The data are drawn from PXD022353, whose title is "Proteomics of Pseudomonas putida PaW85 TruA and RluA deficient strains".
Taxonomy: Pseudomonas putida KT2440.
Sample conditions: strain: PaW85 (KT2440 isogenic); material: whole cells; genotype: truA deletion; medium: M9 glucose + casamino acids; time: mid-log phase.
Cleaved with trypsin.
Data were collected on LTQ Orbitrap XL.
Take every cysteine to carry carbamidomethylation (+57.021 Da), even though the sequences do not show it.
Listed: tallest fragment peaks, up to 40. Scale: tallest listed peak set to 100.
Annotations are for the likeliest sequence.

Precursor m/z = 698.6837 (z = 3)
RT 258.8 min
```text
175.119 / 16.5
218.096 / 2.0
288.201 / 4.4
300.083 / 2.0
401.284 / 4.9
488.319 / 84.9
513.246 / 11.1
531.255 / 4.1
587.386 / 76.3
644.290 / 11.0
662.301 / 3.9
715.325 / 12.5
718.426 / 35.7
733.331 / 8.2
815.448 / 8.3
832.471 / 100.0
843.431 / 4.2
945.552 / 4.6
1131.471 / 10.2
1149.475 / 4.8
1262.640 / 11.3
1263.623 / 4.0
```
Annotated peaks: 175.119 = y1 +R, 288.201 = y2 +L, 401.284 = y3 +L, 488.319 = y4 +S, 587.386 = y5 +V, 718.426 = y6 +M, 832.471 = y7 +N, 945.552 = y8 +I, 1262.640 = y11 +DDS, 531.255 = b6, 662.301 = b7 +M, 733.331 = b8 +A, 1149.475 = b12, 815.448 = y7-NH3, 513.246 = b6-H2O, 644.290 = b7-H2O, 715.325 = b8-H2O, 1131.471 = b12-H2O
Possible peptides:
  MGTGLAMAVDDSINMVSLLR [99%]
Molecular formula: C87H152N24O29S3
Error: -1.3 ppm
Share of listed intensity explained: 97%
Cleavages seen: 12 of 19
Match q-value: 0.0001
Source protein: NADH-quinone oxidoreductase subunit F (nuoF, Q88FH3)
Residues: 331-350